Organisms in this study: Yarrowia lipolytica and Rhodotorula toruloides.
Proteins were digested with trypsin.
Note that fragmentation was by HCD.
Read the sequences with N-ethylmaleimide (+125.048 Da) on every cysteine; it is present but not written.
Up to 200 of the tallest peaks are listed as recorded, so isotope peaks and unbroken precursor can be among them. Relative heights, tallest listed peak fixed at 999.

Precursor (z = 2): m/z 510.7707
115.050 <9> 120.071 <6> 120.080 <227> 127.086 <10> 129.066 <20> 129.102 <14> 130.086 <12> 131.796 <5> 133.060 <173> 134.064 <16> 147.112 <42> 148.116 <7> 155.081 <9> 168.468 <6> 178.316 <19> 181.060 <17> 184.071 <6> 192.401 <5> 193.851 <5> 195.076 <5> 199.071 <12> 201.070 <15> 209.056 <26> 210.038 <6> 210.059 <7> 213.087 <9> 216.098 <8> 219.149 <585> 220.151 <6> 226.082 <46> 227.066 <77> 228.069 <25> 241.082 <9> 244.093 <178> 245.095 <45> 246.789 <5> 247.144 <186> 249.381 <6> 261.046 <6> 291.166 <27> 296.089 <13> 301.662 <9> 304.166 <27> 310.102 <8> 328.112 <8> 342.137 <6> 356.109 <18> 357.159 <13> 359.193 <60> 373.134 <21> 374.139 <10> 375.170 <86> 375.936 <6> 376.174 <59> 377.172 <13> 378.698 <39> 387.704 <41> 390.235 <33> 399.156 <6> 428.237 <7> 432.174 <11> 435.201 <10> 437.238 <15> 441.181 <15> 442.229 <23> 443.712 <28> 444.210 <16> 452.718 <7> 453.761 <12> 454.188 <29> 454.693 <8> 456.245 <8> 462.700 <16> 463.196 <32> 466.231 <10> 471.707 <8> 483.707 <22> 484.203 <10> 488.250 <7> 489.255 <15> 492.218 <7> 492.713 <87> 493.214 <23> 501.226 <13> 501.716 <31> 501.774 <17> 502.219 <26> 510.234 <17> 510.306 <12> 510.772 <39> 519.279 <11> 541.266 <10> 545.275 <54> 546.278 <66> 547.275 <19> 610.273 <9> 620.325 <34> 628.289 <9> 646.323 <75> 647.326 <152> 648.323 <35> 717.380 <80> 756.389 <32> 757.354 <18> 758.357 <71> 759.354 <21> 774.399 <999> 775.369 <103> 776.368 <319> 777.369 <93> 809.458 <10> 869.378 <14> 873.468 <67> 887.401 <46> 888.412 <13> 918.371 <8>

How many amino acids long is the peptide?
Peptide length = 10 residues.

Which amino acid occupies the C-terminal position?
Lysine [K].

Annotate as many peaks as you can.
y1 147.112; y3 291.166; y4 390.235; y5 519.279; y6 620.325; y7 717.380; y7(2+) 359.193; y8 774.399; y8(2+) 387.704; y9 873.468; y9(2+) 437.238; b2 247.144; b3 304.166; y1-H2O 129.102; y1-NH3 130.086; y6-H2O(2+) 301.662; y8-H2O 756.389; y8-H2O(2+) 378.698; y9-H2O(2+) 428.237; a2 219.149; prec(2+) 510.772; int GP-CO 127.086; int GP 155.081; imm F 120.080; y1+i 148.116; a2+i 220.151

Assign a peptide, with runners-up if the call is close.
{"FVGPTEVGSK": "99%"}
Further peaks fit a co-eluting peptide: DQETGLCK (2+), giving b2 244.093; b3 373.134; y2 375.170; y3 488.250; y4 545.275; y5 646.323; y6 775.369